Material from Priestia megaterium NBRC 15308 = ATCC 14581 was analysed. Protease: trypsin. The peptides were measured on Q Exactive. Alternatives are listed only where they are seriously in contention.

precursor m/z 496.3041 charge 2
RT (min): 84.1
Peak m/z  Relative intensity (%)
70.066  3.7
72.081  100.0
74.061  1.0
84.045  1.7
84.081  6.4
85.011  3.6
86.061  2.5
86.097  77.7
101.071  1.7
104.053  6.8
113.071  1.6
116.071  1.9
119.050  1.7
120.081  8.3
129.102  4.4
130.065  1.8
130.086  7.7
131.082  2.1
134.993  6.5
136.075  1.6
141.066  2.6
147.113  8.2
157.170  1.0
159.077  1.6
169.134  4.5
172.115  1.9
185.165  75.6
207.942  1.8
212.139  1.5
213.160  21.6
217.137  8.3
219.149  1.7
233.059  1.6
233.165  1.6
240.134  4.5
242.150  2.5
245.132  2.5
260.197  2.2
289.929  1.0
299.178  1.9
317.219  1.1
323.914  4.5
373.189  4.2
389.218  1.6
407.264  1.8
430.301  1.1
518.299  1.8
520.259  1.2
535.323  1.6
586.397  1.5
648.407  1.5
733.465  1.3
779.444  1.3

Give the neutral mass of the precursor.
From (m/z − 1.00728) × 2 we get 990.594 Da.

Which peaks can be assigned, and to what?
147.113 = y1+ | 260.197 = y2+ | 407.264 = y3+ | 535.323 = y4+ | 648.407 = y5+ | 779.444 = y6+ | 213.160 = b2+ | 129.102 = y1-H2O+ | 130.086 = y1-NH3+ | 518.299 = y4-NH3+ | 185.165 = a2+ | 217.137 = int LM-CO | 242.150 = int IQ | 245.132 = int LM | 373.189 = int MIQ | 389.218 = int IQF | 520.259 = int MIQF | 72.081 = V immonium | 84.045 = Q-NH3 immonium | 84.081 = K-NH3 immonium | 86.097 = L/I immonium | 101.071 = Q immonium | 104.053 = M immonium | 120.081 = F immonium

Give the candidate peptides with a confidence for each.
- VLMIQFIK, probability 99%

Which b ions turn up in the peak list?
b2.

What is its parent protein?
Cob(I)yrinic acid a,c-diamide adenosyltransferase (cobO, A0A0B6ACB5), residues 36 to 43.

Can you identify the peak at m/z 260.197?
That's y2+ at m/z 260.197, in other words the last 2 residues (IK), charge 1+.